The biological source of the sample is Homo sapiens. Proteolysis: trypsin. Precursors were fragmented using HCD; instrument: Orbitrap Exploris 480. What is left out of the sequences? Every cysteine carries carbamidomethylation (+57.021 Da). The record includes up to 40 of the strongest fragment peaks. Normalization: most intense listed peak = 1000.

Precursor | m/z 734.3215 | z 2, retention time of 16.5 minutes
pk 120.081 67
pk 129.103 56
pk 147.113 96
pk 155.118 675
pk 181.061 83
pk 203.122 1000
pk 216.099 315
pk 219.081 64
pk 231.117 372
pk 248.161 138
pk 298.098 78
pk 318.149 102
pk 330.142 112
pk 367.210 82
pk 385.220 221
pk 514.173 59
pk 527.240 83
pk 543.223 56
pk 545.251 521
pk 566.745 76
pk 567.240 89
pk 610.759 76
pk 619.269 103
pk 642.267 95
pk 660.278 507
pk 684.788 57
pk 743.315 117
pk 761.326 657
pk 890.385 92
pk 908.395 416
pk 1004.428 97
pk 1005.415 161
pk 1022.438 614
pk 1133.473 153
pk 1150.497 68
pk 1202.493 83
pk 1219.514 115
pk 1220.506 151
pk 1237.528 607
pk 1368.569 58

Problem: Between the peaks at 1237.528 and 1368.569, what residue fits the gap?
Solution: The observed gap, 131.041, agrees with the residue mass of methionine (M), 131.040.

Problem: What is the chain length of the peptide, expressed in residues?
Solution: Length: 12 residues.

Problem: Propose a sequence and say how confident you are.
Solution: VMSQNFTN[Deamidated]CHTK
Confidence in the match: confident

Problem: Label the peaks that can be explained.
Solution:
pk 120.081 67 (F immonium)
pk 129.103 56 (y1-H2O)
pk 147.113 96 (y1)
pk 155.118 675 (n/a)
pk 181.061 83 (n/a)
pk 203.122 1000 (a2)
pk 216.099 315 (int. SQ)
pk 219.081 64 (int. MS)
pk 231.117 372 (b2)
pk 248.161 138 (y2)
pk 298.098 78 (int. CH)
pk 318.149 102 (b3)
pk 330.142 112 (int. SQN)
pk 367.210 82 (y3-H2O)
pk 385.220 221 (y3)
pk 514.173 59 (int. TN[Deamidated]CH)
pk 527.240 83 (y4-H2O)
pk 543.223 56 (b5-NH3)
pk 545.251 521 (y4)
pk 566.745 76 (y9-H2O++)
pk 567.240 89 (y9-NH3++)
pk 610.759 76 (y10-NH3++)
pk 619.269 103 (y10++)
pk 642.267 95 (y5-H2O)
pk 660.278 507 (y5)
pk 684.788 57 (y11++)
pk 743.315 117 (y6-H2O)
pk 761.326 657 (y6)
pk 890.385 92 (y7-H2O)
pk 908.395 416 (y7)
pk 1004.428 97 (y8-H2O)
pk 1005.415 161 (y8-NH3)
pk 1022.438 614 (y8)
pk 1133.473 153 (y9-NH3)
pk 1150.497 68 (y9)
pk 1202.493 83 (n/a)
pk 1219.514 115 (y10-H2O)
pk 1220.506 151 (n/a)
pk 1237.528 607 (y10)
pk 1368.569 58 (y11)

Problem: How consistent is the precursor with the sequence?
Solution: Error +0.1 ppm vs. calculated m/z 734.3214.

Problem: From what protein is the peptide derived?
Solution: Ras GTPase-activating protein-binding protein 1 (G3BP1, Q13283), residues 65 to 76.

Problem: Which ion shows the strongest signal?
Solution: Assignment for m/z 203.122: a2, i.e. the first 2 residues (VM), charge 1+, minus CO.

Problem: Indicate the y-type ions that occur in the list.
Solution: y1, y2, y3, y4, y5, y6, y7, y8, y9, y10 and y11.